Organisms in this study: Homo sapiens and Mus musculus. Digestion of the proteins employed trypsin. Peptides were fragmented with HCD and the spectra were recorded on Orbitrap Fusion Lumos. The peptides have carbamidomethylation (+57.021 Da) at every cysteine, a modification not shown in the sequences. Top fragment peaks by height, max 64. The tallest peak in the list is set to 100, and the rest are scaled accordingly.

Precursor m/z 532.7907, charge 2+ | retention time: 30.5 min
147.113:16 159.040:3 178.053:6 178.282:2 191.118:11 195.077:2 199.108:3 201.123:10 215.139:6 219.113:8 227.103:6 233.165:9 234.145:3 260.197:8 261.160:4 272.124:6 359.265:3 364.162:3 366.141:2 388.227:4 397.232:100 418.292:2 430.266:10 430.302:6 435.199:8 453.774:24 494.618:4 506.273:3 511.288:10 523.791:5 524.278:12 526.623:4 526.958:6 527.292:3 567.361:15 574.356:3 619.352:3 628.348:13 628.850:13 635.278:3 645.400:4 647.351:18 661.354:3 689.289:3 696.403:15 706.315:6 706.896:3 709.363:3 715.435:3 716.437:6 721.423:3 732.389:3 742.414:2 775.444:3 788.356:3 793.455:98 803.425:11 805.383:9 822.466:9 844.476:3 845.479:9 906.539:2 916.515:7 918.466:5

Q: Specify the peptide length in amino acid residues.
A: The peptide is 9 residues long.

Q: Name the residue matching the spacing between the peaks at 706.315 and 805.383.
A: They sit 99.068 apart, and that matches valine (V) (residue mass 99.068).

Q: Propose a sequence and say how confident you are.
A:
1. (carb)-DLPEHAVLK: fairly high

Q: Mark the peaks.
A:
* 147.113 = y1
* 260.197 = y2
* 359.265 = y3
* 430.302 = y4
* 567.361 = y5
* 696.403 = y6
* 793.455 = y7
* 397.232 = y7^2
* 906.539 = y8
* 453.774 = y8^2
* 159.040 = b1
* 272.124 = b2
* 635.278 = b5
* 706.315 = b6
* 805.383 = b7
* 918.466 = b8
* 775.444 = y7-H2O
* 388.227 = y7-H2O^2
* 524.278 = prec-NH3^2
* 199.108 = int. PE-CO
* 227.103 = int. PE
* 364.162 = int. PEH
* 435.199 = int. PEHA
* 647.351 = int. PEHAVL